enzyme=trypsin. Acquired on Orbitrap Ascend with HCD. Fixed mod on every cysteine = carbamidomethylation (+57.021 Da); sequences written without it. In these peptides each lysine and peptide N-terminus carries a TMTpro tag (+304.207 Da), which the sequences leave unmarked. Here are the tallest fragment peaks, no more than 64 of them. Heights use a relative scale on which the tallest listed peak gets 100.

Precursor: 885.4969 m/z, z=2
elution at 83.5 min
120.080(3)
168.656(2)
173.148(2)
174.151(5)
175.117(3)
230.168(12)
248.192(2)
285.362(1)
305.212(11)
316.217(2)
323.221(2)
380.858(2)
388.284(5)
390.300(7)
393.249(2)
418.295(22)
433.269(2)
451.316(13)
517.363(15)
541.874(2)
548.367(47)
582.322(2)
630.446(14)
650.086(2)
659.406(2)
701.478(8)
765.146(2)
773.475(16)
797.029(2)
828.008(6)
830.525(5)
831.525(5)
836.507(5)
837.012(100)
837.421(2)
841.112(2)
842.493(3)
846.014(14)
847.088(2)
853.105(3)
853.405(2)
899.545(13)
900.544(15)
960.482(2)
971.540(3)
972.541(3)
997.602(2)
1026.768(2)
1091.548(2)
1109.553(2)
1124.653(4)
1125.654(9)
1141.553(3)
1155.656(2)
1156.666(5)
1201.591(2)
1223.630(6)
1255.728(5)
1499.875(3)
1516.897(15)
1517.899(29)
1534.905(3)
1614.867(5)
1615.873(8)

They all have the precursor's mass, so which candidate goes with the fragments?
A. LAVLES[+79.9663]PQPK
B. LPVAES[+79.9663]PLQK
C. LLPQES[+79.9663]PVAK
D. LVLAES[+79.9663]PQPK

It's D: LVLAES[+79.9663]PQPK. The b and y ion matches total 6 for A, 2 for B, 2 for C and 8 for D.

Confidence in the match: firm, 99%
Peak identities:
y1 451.316
y2 548.367
y4 773.475
b1 418.295
b2 517.363
b3 630.446
b4 701.478
b5 830.525
y5-H3PO4 842.493
y6-H3PO4 971.540
y8-H3PO4 1155.656
b6-H3PO4 899.545
b8-H3PO4 1124.653
a1 390.300
prec-H3PO4++ 836.507
intact tag 305.212
b5 isotope 831.525
b6-H3PO4 isotope 900.544